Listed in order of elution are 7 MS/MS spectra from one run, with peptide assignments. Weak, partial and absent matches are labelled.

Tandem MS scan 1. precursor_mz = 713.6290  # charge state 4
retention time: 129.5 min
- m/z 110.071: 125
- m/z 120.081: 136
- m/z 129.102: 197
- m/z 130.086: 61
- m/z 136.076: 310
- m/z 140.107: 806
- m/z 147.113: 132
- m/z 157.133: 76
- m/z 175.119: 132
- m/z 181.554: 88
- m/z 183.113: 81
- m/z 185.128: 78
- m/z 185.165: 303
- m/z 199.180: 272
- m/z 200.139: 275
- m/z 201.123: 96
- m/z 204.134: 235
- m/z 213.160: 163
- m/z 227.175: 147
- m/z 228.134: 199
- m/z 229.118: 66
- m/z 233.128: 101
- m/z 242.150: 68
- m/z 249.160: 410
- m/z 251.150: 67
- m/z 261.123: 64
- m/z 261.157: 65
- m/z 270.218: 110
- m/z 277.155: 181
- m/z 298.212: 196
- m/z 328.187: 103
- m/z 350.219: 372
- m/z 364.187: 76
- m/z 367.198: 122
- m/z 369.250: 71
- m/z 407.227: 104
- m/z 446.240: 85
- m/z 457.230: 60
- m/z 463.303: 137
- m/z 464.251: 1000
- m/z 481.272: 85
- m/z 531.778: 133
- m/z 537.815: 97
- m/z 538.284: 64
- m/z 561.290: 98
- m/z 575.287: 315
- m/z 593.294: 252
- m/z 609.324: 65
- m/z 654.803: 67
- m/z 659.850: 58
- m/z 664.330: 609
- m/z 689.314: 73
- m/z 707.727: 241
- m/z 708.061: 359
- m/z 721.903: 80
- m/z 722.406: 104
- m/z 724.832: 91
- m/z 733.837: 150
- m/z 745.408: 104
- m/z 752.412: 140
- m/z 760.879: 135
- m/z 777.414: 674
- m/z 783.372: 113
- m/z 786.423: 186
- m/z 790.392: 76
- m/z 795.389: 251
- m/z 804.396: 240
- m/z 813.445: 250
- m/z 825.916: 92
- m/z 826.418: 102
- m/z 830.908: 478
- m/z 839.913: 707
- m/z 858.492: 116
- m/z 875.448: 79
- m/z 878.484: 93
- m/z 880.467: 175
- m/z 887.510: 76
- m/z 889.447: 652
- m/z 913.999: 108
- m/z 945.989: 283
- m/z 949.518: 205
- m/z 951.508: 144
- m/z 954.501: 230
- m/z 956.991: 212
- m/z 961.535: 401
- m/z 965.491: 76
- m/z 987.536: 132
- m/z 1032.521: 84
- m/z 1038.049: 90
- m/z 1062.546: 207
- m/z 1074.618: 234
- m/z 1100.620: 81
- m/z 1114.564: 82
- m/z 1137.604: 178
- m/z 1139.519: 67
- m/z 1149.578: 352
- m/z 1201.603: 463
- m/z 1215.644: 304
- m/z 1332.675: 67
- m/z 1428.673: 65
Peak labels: [(147.113, "y1 +K"), (204.134, "y2 +G"), (367.198, "y3 +Y"), (464.251, "y4 +P"), (593.294, "y5 +E"), (664.330, "y6 +A"), (777.414, "y7 +L"), (961.535, "y8 +K[Propionyl]"), (481.272, "y8²⁺"), (1074.618, "y9 +L"), (537.815, "y9²⁺"), (213.160, "b2 +VI"), (350.219, "b3 +H"), (463.303, "b4 +L"), (659.850, "b12²⁺"), (760.879, "b14²⁺ +SD"), (804.396, "b15²⁺ +S"), (839.913, "b16²⁺ +A"), (889.447, "b17²⁺ +V"), (945.989, "b18²⁺ +L"), (1038.049, "b19²⁺ +K[Propionyl]"), (129.102, "y1-H2O"), (130.086, "y1-NH3"), (446.240, "y4-H2O"), (575.287, "y5-H2O"), (795.389, "b15-H2O²⁺"), (830.908, "b16-H2O²⁺"), (185.165, "a2"), (157.133, "int LA-CO"), (183.113, "int LS-H2O"), (185.128, "int LA"), (200.139, "int NL-CO"), (201.123, "int LS"), (228.134, "int NL"), (233.128, "int PY-CO"), (251.150, "int IH"), (261.123, "int PY"), (270.218, "int LK[Propionyl]-CO"), (298.212, "int LK[Propionyl]"), (369.250, "int K[Propionyl]LA"), (110.071, "immonium H"), (136.076, "immonium Y")]
Top candidate: VIHLSNLPHSGYSDSAVLK[Propionyl]LAEPYGK
Match confidence: 0.90
Alternative assignments: none close
Theoretical neutral mass: 2850.4916 Da
Explained intensity: 53%
Backbone bonds with an ion: 16 of 25

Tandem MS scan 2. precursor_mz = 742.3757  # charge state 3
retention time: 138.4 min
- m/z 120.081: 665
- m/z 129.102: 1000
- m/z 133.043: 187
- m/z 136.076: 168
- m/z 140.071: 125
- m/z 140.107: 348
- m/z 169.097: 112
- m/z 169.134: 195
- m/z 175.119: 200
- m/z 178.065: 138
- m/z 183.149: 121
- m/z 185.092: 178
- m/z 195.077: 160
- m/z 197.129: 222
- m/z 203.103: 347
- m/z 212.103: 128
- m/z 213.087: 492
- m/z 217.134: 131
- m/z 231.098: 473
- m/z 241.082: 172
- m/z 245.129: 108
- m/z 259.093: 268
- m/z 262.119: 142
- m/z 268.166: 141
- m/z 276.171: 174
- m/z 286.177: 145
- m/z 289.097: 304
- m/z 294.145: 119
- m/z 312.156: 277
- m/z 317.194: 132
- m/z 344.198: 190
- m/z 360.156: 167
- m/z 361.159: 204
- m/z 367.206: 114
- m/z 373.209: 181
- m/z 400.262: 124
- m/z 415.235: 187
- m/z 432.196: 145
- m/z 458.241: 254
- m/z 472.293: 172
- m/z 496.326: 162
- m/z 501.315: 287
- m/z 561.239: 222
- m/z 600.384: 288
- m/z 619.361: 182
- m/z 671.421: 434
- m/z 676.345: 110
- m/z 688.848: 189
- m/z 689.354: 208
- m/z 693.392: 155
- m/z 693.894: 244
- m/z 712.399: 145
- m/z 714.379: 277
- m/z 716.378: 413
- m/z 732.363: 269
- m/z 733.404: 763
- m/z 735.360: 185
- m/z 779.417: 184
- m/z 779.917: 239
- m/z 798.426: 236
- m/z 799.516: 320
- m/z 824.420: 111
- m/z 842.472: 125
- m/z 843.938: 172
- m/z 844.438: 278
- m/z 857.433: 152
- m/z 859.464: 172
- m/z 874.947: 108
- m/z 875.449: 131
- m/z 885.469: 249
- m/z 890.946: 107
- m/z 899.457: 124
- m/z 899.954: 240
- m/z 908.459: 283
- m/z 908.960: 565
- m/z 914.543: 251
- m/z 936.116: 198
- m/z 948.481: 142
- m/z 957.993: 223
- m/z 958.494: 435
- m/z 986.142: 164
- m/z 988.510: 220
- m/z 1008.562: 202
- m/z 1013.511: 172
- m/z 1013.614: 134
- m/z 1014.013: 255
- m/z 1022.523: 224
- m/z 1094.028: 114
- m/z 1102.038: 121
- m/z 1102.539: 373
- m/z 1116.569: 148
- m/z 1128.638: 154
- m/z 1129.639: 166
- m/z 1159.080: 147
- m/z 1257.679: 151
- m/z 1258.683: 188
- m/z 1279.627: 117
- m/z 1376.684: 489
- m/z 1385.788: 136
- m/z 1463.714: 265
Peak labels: [(496.326, "y4"), (712.399, "y6 +TD"), (859.464, "y7 +F"), (988.510, "y8 +E"), (1116.569, "y9 +Q"), (1279.627, "y10 +Y"), (1376.684, "y11 +P"), (688.848, "y11²⁺"), (1463.714, "y12 +S"), (732.363, "y12²⁺"), (824.420, "y13²⁺ +K[Propionyl]"), (874.947, "y14²⁺ +T"), (948.481, "y15²⁺ +F"), (231.098, "b2 +ET"), (129.102, "y1-H2O"), (213.087, "b2-H2O"), (312.156, "b3-H2O"), (203.103, "a2"), (373.209, "int TK[Propionyl]S"), (120.081, "immonium F"), (136.076, "immonium Y"), (689.354, "y11²⁺ iso1"), (875.449, "y14²⁺ iso1")]
Top candidate: ETVFTK[Propionyl]SPYQEFTDHLVK
Match confidence: 0.90
Alternative assignments: none close
Theoretical neutral mass: 2224.1052 Da
Explained intensity: 29%
Backbone bonds with an ion: 12 of 17

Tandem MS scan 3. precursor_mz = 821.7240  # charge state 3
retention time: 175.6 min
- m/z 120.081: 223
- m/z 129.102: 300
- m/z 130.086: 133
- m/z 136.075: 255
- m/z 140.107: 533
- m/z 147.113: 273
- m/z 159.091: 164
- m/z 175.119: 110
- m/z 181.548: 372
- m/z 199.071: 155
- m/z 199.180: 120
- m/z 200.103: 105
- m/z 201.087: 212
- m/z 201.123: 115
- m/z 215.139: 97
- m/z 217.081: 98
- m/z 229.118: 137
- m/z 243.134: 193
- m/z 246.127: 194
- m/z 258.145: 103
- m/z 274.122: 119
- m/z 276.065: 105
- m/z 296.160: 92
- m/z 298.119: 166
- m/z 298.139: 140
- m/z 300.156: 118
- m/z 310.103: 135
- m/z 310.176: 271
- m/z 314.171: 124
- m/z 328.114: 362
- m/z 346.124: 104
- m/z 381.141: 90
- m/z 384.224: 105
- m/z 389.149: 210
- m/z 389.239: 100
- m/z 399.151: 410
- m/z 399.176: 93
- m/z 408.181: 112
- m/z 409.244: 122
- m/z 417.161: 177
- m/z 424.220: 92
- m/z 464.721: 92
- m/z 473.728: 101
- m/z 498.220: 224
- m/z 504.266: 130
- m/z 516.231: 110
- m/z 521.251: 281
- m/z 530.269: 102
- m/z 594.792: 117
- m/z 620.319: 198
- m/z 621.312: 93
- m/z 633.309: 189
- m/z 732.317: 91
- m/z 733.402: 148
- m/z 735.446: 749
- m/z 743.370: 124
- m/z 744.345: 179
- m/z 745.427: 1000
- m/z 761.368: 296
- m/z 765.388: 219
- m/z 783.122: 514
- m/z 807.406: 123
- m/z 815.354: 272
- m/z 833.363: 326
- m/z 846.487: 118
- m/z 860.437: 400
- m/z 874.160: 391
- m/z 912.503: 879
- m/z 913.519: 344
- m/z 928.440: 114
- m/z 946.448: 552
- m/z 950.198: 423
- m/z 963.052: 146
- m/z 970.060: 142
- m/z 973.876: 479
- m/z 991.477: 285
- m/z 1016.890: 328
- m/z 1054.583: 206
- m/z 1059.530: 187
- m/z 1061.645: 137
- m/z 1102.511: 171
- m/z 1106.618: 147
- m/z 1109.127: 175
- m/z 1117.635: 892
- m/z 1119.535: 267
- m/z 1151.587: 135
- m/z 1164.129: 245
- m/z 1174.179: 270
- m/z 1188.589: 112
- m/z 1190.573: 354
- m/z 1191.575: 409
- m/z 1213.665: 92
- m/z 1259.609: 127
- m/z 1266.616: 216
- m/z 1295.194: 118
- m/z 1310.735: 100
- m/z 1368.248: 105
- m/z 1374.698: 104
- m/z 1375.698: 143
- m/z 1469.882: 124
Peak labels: [(147.113, "y1 +K"), (389.239, "y3 +LE"), (504.266, "y4 +D"), (633.309, "y5 +E"), (761.368, "y6 +Q"), (860.437, "y7 +V"), (991.477, "y8 +M"), (1119.535, "y9 +Q"), (1190.573, "y10 +A"), (1374.698, "y11 +K[Propionyl]"), (217.081, "b2 +ES"), (346.124, "b3 +E"), (417.161, "b4 +A"), (516.231, "b5 +V"), (129.102, "y1-H2O"), (130.086, "y1-NH3"), (258.145, "y2-H2O"), (744.345, "y6-NH3"), (1102.511, "y9-NH3"), (199.071, "b2-H2O"), (328.114, "b3-H2O"), (399.151, "b4-H2O"), (498.220, "b5-H2O"), (300.156, "int EAV"), (384.224, "int QK[Propionyl]A"), (159.091, "immonium W"), (1191.575, "y10 iso1"), (1375.698, "y11 iso1")]
Top candidate: ESEAVEWQQK[Propionyl]AQMVQEDLEK selected as M+2
Match confidence: 0.90
Alternative assignments: none close
Theoretical neutral mass: 2460.1479 Da
Explained intensity: 26%
Backbone bonds with an ion: 14 of 19

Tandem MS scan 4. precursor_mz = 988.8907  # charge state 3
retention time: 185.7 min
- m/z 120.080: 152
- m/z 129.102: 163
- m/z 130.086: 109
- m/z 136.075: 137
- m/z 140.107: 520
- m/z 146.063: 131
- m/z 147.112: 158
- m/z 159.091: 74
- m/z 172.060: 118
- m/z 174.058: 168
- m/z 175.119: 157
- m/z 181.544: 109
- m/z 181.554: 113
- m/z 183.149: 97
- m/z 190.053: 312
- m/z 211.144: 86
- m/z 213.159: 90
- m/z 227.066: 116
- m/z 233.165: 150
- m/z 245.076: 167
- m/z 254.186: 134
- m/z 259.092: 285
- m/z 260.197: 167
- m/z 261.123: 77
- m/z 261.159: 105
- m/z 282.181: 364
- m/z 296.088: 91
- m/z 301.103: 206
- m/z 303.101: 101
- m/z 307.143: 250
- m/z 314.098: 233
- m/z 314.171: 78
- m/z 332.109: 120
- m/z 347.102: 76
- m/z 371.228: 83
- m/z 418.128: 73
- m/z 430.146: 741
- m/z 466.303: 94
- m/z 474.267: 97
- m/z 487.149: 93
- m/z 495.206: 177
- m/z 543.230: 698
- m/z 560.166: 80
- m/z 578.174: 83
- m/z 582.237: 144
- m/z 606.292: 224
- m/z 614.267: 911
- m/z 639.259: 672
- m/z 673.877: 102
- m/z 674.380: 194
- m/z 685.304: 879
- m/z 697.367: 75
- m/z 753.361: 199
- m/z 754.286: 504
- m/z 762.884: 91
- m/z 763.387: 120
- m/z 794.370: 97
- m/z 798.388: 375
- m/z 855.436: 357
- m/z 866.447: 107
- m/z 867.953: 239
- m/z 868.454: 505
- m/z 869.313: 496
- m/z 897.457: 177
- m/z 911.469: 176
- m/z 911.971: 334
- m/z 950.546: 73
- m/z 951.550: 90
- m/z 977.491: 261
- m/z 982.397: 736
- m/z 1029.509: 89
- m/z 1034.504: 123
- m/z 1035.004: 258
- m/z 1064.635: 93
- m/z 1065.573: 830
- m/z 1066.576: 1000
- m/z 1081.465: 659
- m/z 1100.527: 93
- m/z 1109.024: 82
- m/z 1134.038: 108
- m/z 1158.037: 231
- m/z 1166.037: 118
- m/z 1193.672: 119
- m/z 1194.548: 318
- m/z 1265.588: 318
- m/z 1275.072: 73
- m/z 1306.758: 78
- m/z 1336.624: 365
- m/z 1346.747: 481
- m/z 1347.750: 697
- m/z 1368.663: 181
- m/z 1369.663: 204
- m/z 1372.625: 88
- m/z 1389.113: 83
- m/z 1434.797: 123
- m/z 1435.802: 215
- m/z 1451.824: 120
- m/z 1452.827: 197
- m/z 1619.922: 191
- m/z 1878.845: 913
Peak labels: [(175.119, "y1 +R"), (855.436, "y7"), (1065.573, "y9 +PI"), (1346.747, "y11 +PK[Propionyl]"), (673.877, "y11²⁺"), (261.159, "b2 +IF"), (950.546, "b8"), (1434.797, "b12"), (233.165, "a2"), (120.080, "immonium F"), (136.075, "immonium Y"), (1066.576, "y9 iso1"), (1347.750, "y11 iso1")]
Top candidate: IFTPLLHQIELEK[Propionyl]PK[Propionyl]PIPYIYGSR
Match confidence: 0.40
Alternative assignments: something unlisted [0.60]

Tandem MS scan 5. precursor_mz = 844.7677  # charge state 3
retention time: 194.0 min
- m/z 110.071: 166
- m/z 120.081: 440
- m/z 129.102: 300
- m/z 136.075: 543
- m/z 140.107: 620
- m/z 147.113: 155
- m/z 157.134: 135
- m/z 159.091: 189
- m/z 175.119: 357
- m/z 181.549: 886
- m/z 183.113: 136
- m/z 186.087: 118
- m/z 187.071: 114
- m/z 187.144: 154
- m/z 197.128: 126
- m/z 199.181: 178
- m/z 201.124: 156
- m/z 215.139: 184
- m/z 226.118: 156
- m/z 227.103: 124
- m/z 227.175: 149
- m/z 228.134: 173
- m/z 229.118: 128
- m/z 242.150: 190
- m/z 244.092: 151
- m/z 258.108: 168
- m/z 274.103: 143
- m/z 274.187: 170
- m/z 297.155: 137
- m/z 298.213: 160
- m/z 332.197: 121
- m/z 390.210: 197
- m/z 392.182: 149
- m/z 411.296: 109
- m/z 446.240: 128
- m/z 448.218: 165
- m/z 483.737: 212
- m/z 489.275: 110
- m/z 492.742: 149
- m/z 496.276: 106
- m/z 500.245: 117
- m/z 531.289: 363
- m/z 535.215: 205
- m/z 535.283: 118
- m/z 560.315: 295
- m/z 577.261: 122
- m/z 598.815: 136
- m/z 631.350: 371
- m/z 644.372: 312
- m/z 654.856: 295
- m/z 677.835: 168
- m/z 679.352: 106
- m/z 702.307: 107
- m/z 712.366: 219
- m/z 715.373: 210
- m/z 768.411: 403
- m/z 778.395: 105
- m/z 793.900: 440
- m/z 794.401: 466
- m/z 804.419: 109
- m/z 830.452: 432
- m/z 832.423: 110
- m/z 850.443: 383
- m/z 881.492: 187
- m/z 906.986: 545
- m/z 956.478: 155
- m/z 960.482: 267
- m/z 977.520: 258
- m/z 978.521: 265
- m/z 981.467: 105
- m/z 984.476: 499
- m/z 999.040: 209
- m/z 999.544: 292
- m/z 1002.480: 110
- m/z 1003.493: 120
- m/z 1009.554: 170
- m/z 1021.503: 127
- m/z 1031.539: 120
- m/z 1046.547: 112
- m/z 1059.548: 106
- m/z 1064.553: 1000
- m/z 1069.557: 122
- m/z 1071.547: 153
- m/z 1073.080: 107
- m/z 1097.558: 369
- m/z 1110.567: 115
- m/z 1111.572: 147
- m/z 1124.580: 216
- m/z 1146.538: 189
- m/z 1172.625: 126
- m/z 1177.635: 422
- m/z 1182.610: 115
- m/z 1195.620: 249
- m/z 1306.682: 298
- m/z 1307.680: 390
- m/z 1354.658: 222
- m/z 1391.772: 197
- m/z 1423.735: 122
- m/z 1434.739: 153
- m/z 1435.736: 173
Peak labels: [(175.119, "y1 +R"), (390.210, "y4 +GAS"), (489.275, "y5 +V"), (560.315, "y6 +A"), (631.350, "y7 +A"), (768.411, "y8 +H"), (881.492, "y9 +L"), (1009.554, "y10 +Q"), (1124.580, "y11 +D"), (1195.620, "y12 +A"), (654.856, "y13²⁺ +L"), (1423.735, "y14 +D"), (712.366, "y14²⁺"), (793.900, "y15²⁺ +Y"), (850.443, "y16²⁺ +L"), (906.986, "y17²⁺ +L"), (999.040, "y18²⁺ +K[Propionyl]"), (274.103, "b3 +SGE"), (535.215, "b5 +NF"), (832.423, "b7 +K[Propionyl]L"), (1071.547, "b19²⁺"), (496.276, "y10-H2O²⁺"), (702.307, "b6-NH3"), (804.419, "a7"), (228.134, "int AVG"), (242.150, "int AAV"), (392.182, "int LYD"), (411.296, "int K[Propionyl]LL"), (446.240, "int NFK[Propionyl]"), (110.071, "immonium H"), (120.081, "immonium F"), (136.075, "immonium Y"), (794.401, "y15²⁺ iso1"), (999.544, "y18²⁺ iso1")]
Top candidate: SGENFK[Propionyl]LLYDLADQLHAAVGASR selected as M+1
Match confidence: 0.90
Alternative assignments: none close
Theoretical neutral mass: 2530.2816 Da
Explained intensity: 37%
Backbone bonds with an ion: 17 of 22

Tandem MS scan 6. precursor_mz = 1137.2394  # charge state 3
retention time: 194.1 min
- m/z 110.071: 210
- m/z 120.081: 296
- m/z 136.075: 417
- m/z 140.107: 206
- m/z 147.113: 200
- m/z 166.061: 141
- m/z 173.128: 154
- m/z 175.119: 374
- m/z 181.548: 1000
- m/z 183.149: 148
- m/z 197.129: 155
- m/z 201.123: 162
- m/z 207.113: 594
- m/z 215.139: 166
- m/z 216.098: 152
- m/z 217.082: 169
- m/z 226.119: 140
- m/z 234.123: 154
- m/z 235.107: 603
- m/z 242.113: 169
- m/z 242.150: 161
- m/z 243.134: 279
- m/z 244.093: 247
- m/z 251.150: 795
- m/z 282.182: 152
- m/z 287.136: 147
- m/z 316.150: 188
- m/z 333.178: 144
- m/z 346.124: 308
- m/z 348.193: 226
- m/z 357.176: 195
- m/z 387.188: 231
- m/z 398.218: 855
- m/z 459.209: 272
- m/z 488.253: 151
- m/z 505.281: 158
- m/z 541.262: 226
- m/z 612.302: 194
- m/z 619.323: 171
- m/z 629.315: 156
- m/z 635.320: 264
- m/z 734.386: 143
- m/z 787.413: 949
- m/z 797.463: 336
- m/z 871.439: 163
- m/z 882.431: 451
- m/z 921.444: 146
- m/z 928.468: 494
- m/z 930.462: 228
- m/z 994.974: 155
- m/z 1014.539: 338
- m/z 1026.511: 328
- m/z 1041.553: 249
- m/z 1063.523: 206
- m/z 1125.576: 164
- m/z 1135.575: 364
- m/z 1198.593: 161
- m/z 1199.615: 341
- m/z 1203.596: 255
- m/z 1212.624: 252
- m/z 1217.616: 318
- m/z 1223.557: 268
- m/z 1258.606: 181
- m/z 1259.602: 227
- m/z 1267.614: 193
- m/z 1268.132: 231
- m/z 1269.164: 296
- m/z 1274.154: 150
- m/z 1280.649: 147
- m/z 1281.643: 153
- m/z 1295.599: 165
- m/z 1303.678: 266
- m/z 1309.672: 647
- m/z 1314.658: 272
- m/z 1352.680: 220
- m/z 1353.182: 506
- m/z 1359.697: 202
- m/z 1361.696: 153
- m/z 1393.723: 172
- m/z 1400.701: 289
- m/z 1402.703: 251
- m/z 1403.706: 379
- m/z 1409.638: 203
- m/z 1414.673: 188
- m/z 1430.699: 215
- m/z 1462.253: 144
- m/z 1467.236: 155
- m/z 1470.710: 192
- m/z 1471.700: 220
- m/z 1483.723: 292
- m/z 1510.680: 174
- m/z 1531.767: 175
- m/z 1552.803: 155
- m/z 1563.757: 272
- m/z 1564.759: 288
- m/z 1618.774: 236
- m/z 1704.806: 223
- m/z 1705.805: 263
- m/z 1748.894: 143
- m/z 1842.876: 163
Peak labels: [(147.113, "y1 +K"), (635.320, "y5"), (734.386, "y6 +V"), (871.439, "y7 +H"), (928.468, "y8 +G"), (1041.553, "y9 +L"), (1199.615, "y11 +SA"), (1400.701, "y13 +SN"), (1563.757, "y14 +Y"), (1748.894, "y15 +K[Carbamidomethyl]"), (1217.616, "y21²⁺"), (1274.154, "y22²⁺ +I"), (1309.672, "y23²⁺ +A"), (1467.236, "y26²⁺ +SEV"), (1531.767, "y27²⁺ +E"), (235.107, "b2 +AY"), (348.193, "b3 +L"), (1063.523, "b10"), (930.462, "y16-NH3²⁺"), (207.113, "a2"), (242.150, "int ALG"), (316.150, "int SEV"), (346.124, "int ESE"), (387.188, "int SEVA"), (459.209, "int LESE"), (110.071, "immonium H"), (136.075, "immonium Y"), (1564.759, "y14 iso1")]
Top candidate: AYLESEVAISEELVQK[Carbamidomethyl]YSNSALGHVNC[Carbamidomethyl]TIK
Match confidence: 0.80
Alternative assignments: something unlisted [0.20]

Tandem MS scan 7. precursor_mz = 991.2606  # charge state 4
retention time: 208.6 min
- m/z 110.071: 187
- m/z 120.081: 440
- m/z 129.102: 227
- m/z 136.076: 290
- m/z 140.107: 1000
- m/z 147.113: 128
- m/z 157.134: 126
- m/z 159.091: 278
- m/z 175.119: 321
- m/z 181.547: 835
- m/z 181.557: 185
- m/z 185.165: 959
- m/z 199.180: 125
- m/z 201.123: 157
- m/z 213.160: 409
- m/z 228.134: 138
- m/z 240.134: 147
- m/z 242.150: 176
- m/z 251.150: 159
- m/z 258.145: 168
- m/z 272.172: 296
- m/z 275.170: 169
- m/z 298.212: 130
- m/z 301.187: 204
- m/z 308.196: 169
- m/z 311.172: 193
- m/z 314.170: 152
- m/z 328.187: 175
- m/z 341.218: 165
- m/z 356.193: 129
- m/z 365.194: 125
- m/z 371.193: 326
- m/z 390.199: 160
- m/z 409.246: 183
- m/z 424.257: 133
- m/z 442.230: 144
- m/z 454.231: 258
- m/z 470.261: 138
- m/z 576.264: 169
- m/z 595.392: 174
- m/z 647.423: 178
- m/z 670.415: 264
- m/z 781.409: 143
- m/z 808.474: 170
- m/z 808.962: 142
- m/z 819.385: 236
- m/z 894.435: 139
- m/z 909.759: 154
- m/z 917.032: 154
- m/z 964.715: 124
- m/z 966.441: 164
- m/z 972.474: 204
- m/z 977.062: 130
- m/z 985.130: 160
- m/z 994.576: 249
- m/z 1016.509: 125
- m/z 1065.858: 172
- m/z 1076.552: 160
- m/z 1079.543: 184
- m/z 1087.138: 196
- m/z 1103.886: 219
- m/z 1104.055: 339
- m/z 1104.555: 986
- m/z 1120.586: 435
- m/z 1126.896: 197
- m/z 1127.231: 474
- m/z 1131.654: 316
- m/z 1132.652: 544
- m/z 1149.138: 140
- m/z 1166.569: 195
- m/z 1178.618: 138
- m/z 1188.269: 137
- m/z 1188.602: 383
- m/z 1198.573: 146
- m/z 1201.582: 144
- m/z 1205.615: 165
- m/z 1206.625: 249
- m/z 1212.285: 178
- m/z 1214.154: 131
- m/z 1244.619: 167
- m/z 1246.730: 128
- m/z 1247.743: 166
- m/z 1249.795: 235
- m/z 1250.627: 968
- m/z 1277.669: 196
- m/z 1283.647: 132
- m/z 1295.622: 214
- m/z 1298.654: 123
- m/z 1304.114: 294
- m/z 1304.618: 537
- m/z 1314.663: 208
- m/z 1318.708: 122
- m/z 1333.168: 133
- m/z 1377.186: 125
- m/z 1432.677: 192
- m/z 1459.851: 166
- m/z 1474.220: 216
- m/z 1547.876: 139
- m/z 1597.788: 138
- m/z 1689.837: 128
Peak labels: [(147.113, "y1 +K"), (275.170, "y2 +Q"), (390.199, "y3 +D"), (576.264, "y5 +AD"), (819.385, "y8 +GSV"), (966.441, "y9 +F"), (1079.543, "y10 +L"), (1166.569, "y11 +S"), (1295.622, "y12 +E"), (1432.677, "y13 +H"), (1076.552, "y19²⁺"), (1198.573, "y21²⁺ +ED"), (1333.168, "y24²⁺ +AVV"), (1016.509, "y28³⁺"), (1597.788, "y29²⁺ +F"), (1689.837, "y31²⁺ +AI"), (1126.896, "y31³⁺"), (1188.269, "y32³⁺ +K[Propionyl]"), (213.160, "b2 +IV"), (328.187, "b3 +D"), (129.102, "y1-H2O"), (258.145, "y2-NH3"), (1547.876, "b15-H2O"), (185.165, "a2"), (371.193, "int DAK[Propionyl]"), (442.230, "int DAK[Propionyl]A"), (470.261, "int VDAK[Propionyl]"), (110.071, "immonium H"), (120.081, "immonium F"), (159.091, "immonium W"), (1127.231, "y31³⁺ iso1"), (1188.602, "y32³⁺ iso1")]
Top candidate: IVDAK[Propionyl]AIFTGHSAVVEDVAWHLLHESLFGSVADDQK selected as M+1
Match confidence: 0.90
Alternative assignments: none close
Theoretical neutral mass: 3960.0058 Da
Explained intensity: 31%
Backbone bonds with an ion: 19 of 35

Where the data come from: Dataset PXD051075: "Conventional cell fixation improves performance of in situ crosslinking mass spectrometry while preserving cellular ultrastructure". The study covers Escherichia coli and Homo sapiens. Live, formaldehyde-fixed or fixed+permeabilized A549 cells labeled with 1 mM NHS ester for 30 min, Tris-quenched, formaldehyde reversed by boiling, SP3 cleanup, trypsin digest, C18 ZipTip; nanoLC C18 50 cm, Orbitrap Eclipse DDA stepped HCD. Sample conditions: strain: A549; material: cells; treatment: no fixation; dose: 1 mM labeling reagent; time: 30 min labeling; medium: Ham's F-12K with 10% FBS. The protease used was trypsin. Fragment spectra were generated by HCD and measured on Orbitrap Eclipse.